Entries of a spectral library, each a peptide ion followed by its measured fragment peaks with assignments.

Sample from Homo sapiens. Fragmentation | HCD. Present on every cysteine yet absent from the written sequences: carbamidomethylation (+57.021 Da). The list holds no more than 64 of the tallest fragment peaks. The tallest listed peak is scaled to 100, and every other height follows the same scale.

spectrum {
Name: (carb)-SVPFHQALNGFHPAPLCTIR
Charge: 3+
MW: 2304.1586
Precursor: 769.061
m/e | Height | Annotation
:-: | :-: | :-:
927.51 | 100 | y8
692.69 | 74 | y18^3
749.49 | 50 | 
1038.53 | 30 | y18^2
759.41 | 28 | y6
611.31 | 22 | 
760.96 | 22 | 
916.47 | 19 | y16^2
847.94 | 17 | y15^2
730.48 | 16 | 
1099.59 | 15 | 
754.72 | 14 | 
1241.60 | 14 | b11
783.91 | 14 | y14^2
729.49 | 12 | 
755.38 | 11 | 
212.10 | 11 | b2-H2O
464.26 | 11 | y8^2
689.83 | 11 | b12^2
839.43 | 10 | y15-NH3^2
852.45 | 10 | 
575.28 | 10 | 
990.01 | 10 | y17^2
763.37 | 10 | 
532.79 | 9 | y9^2
1012.50 | 8 | 
731.47 | 8 | 
725.71 | 7 | y19^3
1064.56 | 7 | y9
830.45 | 7 | y7
966.49 | 7 | 
1094.53 | 6 | b10
382.19 | 6 | internal PFH
263.11 | 6 | 
697.90 | 6 | 
380.21 | 6 | y6^2
687.02 | 6 | 
627.39 | 6 | 
664.00 | 6 | 
856.47 | 6 | 
510.24 | 6 | internal PFHQ
561.29 | 6 | 
217.13 | 6 | 
622.30 | 5 | 
1149.56 | 5 | 
756.72 | 5 | 
750.51 | 5 | 
735.38 | 5 | 
675.84 | 5 | 
696.89 | 5 | 
808.40 | 5 | 
1399.78 | 5 | 
748.38 | 5 | 
1000.52 | 5 | 
764.05 | 5 | 
742.44 | 4 | 
1198.62 | 4 | 
660.34 | 4 | y17^3
659.32 | 4 | 
663.67 | 4 | 
523.78 | 4 | y9-H2O^2
757.14 | 4 | 
757.49 | 4 | 
741.52 | 4 | 
}
Assignment confidence: confident

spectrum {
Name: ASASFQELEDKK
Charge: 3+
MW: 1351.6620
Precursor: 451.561
m/e | Height | Annotation
:-: | :-: | :-:
131.08 | 100 | a2
275.21 | 91 | y2
159.08 | 90 | b2
120.08 | 52 | imm(F)
129.10 | 44 | y1-H2O
448.24 | 36 | 
632.36 | 32 | y5
147.11 | 31 | y1
761.40 | 28 | y6
113.07 | 27 | 
207.11 | 26 | internal SF-CO
889.47 | 24 | y7
872.44 | 23 | y7-NH3
674.41 | 23 | 
519.28 | 22 | y4
212.10 | 19 | b3-H2O
390.24 | 19 | y3
276.13 | 18 | internal FQ
561.33 | 17 | 
130.09 | 17 | y1-NH3
1036.54 | 15 | y8
183.11 | 14 | 
743.39 | 14 | y6-H2O
167.08 | 13 | 
201.12 | 13 | 
366.98 | 8 | 
374.91 | 8 | 
235.11 | 7 | internal SF
430.23 | 7 | 
370.88 | 7 | 
257.20 | 7 | y2-H2O
199.18 | 6 | 
598.31 | 6 | y10^2 isotope
288.13 | 6 | 
597.81 | 6 | y10^2
501.27 | 6 | y4-H2O
226.12 | 6 | 
641.82 | 6 | 
641.32 | 6 | y11^2
673.37 | 5 | 
375.16 | 5 | 
1123.57 | 5 | y9
141.07 | 5 | b2-H2O
920.40 | 5 | 
703.30 | 5 | b7-H2O
324.19 | 5 | 
563.24 | 4 | 
363.17 | 4 | internal SFQ
357.15 | 4 | 
372.88 | 4 | 
562.28 | 4 | y9^2
597.25 | 4 | 
347.17 | 4 | 
244.13 | 4 | internal DK
155.12 | 4 | 
402.21 | 3 | 
474.20 | 3 | 
228.10 | 3 | internal SAS-H2O
120.07 | 3 | 
246.11 | 3 | internal SAS
203.12 | 3 | 
129.09 | 3 | 
129.07 | 3 | 
228.61 | 3 | 
}
Assignment confidence: confident